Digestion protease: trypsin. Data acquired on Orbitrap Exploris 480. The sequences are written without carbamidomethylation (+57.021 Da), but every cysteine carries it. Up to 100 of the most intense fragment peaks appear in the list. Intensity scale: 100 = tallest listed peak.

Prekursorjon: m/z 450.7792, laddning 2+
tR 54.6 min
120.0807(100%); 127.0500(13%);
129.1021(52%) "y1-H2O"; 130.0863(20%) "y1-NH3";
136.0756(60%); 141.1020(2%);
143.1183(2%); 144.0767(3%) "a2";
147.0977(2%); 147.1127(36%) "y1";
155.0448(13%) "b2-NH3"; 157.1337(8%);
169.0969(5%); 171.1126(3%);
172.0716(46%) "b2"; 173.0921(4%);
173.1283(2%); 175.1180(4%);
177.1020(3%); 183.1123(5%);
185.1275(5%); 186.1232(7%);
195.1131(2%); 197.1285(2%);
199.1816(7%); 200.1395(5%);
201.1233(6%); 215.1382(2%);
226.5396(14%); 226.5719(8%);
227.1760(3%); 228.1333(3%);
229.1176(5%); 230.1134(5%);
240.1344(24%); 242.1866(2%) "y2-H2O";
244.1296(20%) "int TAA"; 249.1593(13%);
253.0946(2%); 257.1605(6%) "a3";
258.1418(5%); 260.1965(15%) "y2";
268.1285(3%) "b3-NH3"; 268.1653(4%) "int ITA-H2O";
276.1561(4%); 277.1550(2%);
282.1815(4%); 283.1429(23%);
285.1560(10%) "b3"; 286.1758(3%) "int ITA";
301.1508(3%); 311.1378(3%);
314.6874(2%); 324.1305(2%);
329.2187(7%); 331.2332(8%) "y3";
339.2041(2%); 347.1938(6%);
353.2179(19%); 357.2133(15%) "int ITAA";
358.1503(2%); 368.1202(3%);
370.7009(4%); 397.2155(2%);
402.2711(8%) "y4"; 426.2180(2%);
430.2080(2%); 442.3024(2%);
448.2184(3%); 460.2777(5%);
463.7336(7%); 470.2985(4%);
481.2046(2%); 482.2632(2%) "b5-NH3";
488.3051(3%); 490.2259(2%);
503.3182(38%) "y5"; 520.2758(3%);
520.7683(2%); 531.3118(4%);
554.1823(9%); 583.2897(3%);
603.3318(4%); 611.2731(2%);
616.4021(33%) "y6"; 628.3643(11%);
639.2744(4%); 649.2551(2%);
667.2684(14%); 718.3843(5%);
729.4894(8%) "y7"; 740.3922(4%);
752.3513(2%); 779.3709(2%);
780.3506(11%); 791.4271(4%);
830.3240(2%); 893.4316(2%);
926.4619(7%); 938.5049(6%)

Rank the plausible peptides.
GNIITAALK
Est. probability: 0.99
Close rivals: nothing close

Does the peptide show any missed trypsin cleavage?
None.

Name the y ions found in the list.
y1, y2, y3, y4, y5, y6 and y7.

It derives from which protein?
ABC-type dipeptide transport system, periplasmic component (Ferpe_1837, H9UEE5), residues 419 to 427.

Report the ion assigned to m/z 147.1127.
m/z 147.1127 represents y1, namely the last residue (K), charge 1+.